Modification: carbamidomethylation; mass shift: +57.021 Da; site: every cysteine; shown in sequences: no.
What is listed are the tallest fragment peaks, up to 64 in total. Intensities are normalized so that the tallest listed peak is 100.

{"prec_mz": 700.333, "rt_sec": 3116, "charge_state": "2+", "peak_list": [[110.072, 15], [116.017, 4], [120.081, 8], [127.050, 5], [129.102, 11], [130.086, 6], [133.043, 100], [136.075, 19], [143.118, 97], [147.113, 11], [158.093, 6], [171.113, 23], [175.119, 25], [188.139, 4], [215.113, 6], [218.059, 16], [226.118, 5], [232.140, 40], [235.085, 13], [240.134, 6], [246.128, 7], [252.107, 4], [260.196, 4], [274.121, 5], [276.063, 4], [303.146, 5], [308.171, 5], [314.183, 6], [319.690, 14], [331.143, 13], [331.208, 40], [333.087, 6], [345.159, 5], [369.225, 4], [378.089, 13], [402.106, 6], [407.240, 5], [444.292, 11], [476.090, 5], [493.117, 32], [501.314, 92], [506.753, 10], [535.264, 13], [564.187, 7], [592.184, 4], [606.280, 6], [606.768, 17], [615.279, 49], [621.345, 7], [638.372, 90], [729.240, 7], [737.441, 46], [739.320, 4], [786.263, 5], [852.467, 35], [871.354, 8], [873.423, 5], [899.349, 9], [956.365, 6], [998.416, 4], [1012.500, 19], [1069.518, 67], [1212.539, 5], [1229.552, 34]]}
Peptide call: GICGCDVHGIVGR
Assignment confidence: almost certain, 99%
Alternatives: none
Elemental formula: C56H94N20O18S2; Bond coverage: 11 of 12; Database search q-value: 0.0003; Neutral mass: 1398.651 Da
Assignments: imm. H (110.07) | imm. C(cam) (133.04) | a2 (143.12) | y1-NH3 (158.09) | b2 (171.11) | y1 (175.12) | y2-NH3 (215.11) | internal CG (218.06) | y2 (232.14) | internal IC-CO (246.13) | internal IC (274.12) | internal CD (276.06) | a3 (303.15) | internal HGI (308.17) | y3-NH3 (314.18) | y6++ (319.69) | b3 (331.14) | y3 (331.21) | internal GCD (333.09) | y7++ (369.23) | internal CGC (378.09) | internal VHGI (407.24) | y4 (444.29) | internal CGCD (493.12) | y5 (501.31) | y9++ (506.75) | y10++ (535.26) | y11-NH3++ (606.77) | y11++ (615.28) | y6-NH3 (621.35) | y6 (638.37) | y7 (737.44) | y8 (852.47) | a8 (871.35) | b8 (899.35) | b9 (956.37) | y9 (1012.50) | y10 (1069.52) | y11 (1229.55)

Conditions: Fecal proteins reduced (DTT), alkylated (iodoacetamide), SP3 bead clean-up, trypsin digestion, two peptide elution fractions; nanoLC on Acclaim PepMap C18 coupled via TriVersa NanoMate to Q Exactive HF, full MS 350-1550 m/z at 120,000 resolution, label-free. Protein digestion was performed with trypsin. The peptides were measured on Q Exactive HF.